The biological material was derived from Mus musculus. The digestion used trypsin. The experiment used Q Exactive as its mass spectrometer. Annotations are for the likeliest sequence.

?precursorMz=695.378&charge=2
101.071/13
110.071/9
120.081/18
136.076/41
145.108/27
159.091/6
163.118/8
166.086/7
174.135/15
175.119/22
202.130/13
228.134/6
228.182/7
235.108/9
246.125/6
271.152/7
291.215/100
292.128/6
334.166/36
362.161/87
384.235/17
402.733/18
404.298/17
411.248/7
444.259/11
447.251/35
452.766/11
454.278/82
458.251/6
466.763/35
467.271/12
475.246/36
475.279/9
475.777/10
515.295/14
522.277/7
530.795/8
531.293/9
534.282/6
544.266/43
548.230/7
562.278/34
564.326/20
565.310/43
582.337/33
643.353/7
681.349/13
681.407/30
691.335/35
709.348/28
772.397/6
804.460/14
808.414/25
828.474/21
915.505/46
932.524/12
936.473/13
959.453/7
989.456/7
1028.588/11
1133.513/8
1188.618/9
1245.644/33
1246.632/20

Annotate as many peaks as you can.
101.071 [Q immonium] | 120.081 [F immonium] | 136.076 [Y immonium] | 145.108 [tag ion] | 174.135 [a1] | 202.130 [b1] | 228.134 [internal-VQ] | 235.108 [internal-SF] | 291.215 [y1] | 292.128 [internal-QY] | 334.166 [a2] | 362.161 [b2] | 447.251 [a3] | 454.278 [y2] | 475.246 [b3] | 534.282 [a4] | 544.266 [b4-H2O] | 562.278 [b4] | 564.326 [y3-H2O] | 565.310 [y3-NH3] | 582.337 [y3] | 681.349 [a5] | 681.407 [y4] | 691.335 [b5-H2O] | 709.348 [b5] | 808.414 [b6] | 828.474 [y5] | 915.505 [y6] | 936.473 [b7] | 1028.588 [y7] | 1188.618 [y8]

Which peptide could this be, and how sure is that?
(+144.10)-GC(+57.02)ISFVQYK(+144.10)
Confidence in the match: very high, 99%
Close rivals: -

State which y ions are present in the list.
y1, y2, y3, y4, y5, y6, y7 and y8.